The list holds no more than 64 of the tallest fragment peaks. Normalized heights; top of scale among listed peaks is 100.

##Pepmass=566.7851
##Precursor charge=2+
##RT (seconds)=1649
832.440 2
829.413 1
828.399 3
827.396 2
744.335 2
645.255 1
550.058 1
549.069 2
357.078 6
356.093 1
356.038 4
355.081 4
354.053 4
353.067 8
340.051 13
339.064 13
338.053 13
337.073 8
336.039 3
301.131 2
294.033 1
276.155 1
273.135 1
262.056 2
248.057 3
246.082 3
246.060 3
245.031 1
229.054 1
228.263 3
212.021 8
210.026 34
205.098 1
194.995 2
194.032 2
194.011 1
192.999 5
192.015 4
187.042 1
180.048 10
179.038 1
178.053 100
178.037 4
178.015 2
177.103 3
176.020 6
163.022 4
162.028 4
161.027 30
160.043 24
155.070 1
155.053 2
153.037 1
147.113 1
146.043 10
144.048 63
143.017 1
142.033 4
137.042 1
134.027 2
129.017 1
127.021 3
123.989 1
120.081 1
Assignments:
- y1, 147.113
- y2, 276.155
- y8, 832.440
- b2, 301.131
- b6, 645.255
- b7, 744.335
- a2, 273.135
Proposed peptide: HYGSAEVIEK
Estimated confidence: highly likely
Other candidates: none
Modified residues: none
Calculated monoisotopic mass: 1131.5560 Da
Error: -0.3 ppm
Share of listed intensity explained: 2%
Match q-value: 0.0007
Precursor neutral mass: 1131.556 Da
Order not fixed by the main ion series: H1-Y2, G3-E6

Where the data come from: This sample is of Temnothorax nylanderi origin. Haemolymph in ammonium bicarbonate, reduced (DTT), alkylated (iodoacetamide), LysC/trypsin digested, C18 StageTip; nanoLC 50 cm C18, 90 min gradient, Orbitrap Exploris 480 Top20 DDA with HCD. Protein digestion was performed with trypsin. Tandem mass spectra were obtained by HCD.